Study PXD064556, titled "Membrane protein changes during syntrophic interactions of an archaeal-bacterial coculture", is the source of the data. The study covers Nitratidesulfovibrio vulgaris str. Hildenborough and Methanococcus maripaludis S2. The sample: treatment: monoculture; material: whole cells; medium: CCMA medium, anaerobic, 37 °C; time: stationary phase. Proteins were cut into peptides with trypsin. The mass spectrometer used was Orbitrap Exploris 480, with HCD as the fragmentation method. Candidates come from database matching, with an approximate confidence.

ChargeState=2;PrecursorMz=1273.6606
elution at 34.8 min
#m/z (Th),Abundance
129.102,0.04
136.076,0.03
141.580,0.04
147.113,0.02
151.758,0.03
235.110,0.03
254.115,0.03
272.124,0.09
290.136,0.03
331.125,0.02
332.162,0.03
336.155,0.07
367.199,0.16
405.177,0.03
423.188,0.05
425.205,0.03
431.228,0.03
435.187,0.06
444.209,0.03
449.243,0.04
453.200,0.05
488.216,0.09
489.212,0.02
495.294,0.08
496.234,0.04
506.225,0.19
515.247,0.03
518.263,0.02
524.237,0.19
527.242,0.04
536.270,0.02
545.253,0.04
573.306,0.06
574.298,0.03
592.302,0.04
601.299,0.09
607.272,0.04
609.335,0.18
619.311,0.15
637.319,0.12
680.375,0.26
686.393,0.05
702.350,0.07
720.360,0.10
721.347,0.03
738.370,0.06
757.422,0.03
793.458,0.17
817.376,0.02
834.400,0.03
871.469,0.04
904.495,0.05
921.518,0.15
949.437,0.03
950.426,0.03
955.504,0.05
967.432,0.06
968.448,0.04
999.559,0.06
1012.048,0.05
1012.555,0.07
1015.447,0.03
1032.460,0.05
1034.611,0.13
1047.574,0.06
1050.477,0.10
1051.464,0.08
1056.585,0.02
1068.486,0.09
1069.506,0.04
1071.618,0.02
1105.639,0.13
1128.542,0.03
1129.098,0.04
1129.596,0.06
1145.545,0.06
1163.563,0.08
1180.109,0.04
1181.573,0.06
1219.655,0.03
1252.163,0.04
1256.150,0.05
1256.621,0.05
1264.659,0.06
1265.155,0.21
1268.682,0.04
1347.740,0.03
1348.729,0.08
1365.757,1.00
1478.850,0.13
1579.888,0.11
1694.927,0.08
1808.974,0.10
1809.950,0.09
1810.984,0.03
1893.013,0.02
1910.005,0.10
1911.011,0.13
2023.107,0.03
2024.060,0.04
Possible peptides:
- TSTYALTNDTLPYALQIANKGYK | high
Molecular formula: C115H180N28O37; Calculated monoisotopic mass: 2545.3064 Da; Cleavages seen: 18 of 22; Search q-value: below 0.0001; Protein: Alanine dehydrogenase (ald, Q6LX40); Observed mass: 2545.307 Da
Annotation:
* 147.113 = y1
* 367.199 = y3
* 495.294 = y4
* 609.335 = y5
* 680.375 = y6
* 793.458 = y7
* 921.518 = y8
* 1034.611 = y9
* 1105.639 = y10
* 1365.757 = y12
* 1478.850 = y13
* 1579.888 = y14
* 1694.927 = y15
* 1808.974 = y16
* 1910.005 = y17
* 955.504 = y17^2
* 2023.107 = y18
* 1012.048 = y18^2
* 1047.574 = y19^2
* 1129.098 = y20^2
* 290.136 = b3
* 453.200 = b4
* 524.237 = b5
* 637.319 = b6
* 738.370 = b7
* 967.432 = b9
* 1068.486 = b10
* 1181.573 = b11
* 129.102 = y1-H2O
* 904.495 = y8-NH3
* 1348.729 = y12-NH3
* 272.124 = b3-H2O
* 435.187 = b4-H2O
* 506.225 = b5-H2O
* 619.311 = b6-H2O
* 720.360 = b7-H2O
* 834.400 = b8-H2O
* 949.437 = b9-H2O
* 1050.477 = b10-H2O
* 1051.464 = b10-NH3
* 1163.563 = b11-H2O
* 425.205 = a4
* 1264.659 = precursor-H2O^2
* 1265.155 = precursor-NH3^2
* 235.110 = YA internal
* 331.125 = TND internal
* 332.162 = PYA internal
* 336.155 = TYA internal
* 423.188 = STYA internal
* 444.209 = LTND internal
* 449.243 = TYAL internal
* 573.306 = PYALQ internal
* 686.393 = PYALQI internal
* 136.076 = imm. Y
* 1012.555 = y18^2 isotope
* 1129.596 = y20^2 isotope
* 1911.011 = y17 isotope